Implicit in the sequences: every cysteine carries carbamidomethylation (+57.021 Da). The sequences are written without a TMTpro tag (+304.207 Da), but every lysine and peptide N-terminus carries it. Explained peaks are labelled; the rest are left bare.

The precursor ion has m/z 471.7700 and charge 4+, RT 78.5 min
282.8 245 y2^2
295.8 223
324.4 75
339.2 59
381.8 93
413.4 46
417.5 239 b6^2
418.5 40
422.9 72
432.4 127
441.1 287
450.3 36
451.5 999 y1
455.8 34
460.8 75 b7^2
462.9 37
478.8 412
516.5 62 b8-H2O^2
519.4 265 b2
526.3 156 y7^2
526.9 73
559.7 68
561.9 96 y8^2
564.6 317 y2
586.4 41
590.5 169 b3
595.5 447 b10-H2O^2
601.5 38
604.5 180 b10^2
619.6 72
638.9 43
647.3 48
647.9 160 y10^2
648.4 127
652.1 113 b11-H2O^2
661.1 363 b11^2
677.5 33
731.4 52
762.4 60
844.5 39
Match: DVAGDASESALLK 99%
Calculated mass: 1883.0497 Da; Error: +0.6 ppm; Backbone bonds with an ion: 8 of 12; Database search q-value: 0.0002; Taxon: Mus musculus; Measured neutral mass: 1883.051 Da

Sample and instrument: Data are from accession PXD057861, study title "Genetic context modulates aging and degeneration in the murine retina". Sampled organism(s): Mus musculus. Sample conditions: material: retina; mixed conditions: nine mouse strains at 4, 12 and 18 months, both sexes, plus pooled carrier channel. Digested with trypsin. Instrument: Orbitrap Eclipse; fragmentation: CID. Low-resolution MS/MS; allow 0.5 m/z on fragment masses.